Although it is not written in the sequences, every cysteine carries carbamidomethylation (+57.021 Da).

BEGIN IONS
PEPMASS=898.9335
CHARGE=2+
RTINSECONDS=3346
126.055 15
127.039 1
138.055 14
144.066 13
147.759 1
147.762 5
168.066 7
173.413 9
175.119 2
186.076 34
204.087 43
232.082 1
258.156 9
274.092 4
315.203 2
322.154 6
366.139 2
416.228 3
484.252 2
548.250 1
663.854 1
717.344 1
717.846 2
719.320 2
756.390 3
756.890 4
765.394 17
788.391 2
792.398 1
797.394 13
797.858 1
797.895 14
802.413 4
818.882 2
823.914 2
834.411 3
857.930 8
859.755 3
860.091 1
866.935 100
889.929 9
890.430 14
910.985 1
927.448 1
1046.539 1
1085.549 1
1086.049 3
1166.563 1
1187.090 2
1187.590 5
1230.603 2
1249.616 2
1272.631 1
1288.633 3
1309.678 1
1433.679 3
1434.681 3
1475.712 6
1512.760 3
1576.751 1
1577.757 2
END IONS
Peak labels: y1 = 175.119; a2 = 258.156; y2 = 322.154; y4-CH4SO = 484.252; y4 = 548.250; b4 = 719.320; y10-CH4SO(2+) = 802.413; y10(2+) = 834.411; parent-CH4SO(2+) = 866.935; parent-H2O(2+) = 889.929; parent-H2O(2+)+i = 890.430; b7 = 1249.616; b9 = 1475.712
Candidate: ERT[HexNAc]ET[HexNAc]LIPEM[Oxidation]R
Match probability: 35%

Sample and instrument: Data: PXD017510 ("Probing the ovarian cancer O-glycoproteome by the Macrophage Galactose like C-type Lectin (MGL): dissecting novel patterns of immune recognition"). The sample comes from Homo sapiens. Sample conditions: strain: OVCAR-3; material: secretome (conditioned culture medium); genotype: COSMC knockout (SimpleCell); medium: RPMI 1640 with 10% fetal calf serum; health: ovarian cancer; extract: VVA lectin weak affinity chromatography Tn-glycopeptide enrichment. The proteins had been digested by trypsin. Instrument: Orbitrap Fusion (fragmentation by HCD).